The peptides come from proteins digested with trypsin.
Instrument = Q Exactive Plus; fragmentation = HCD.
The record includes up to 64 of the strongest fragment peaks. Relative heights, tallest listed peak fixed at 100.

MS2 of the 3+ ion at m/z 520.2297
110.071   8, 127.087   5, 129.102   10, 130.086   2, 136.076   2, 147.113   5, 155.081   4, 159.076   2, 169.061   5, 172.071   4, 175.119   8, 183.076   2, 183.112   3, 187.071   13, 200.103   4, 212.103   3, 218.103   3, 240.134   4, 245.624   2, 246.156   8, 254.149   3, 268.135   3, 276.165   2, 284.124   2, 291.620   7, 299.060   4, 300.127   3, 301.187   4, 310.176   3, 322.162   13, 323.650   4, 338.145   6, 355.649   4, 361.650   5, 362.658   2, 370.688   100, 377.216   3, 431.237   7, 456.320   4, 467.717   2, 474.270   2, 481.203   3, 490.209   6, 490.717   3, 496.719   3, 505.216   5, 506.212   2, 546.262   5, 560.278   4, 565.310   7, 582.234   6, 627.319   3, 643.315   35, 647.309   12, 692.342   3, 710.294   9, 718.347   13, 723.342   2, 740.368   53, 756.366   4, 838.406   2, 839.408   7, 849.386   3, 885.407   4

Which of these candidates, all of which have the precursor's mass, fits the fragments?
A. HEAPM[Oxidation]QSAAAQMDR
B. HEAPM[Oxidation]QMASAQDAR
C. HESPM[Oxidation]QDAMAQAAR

(B)

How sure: 0.99
Annotation:
| m/z | ion |
|---|---|
| 175.12 | y1 |
| 246.16 | y2 |
| 560.28 | y5 |
| 647.31 | y6 |
| 718.35 | y7 |
| 849.39 | y8 |
| 338.15 | b3 |
| 218.10 | b4²⁺ |
| 582.23 | b5 |
| 291.62 | b5²⁺ |
| 710.29 | b6 |
| 355.65 | b6²⁺ |
| 110.07 | Imm-H |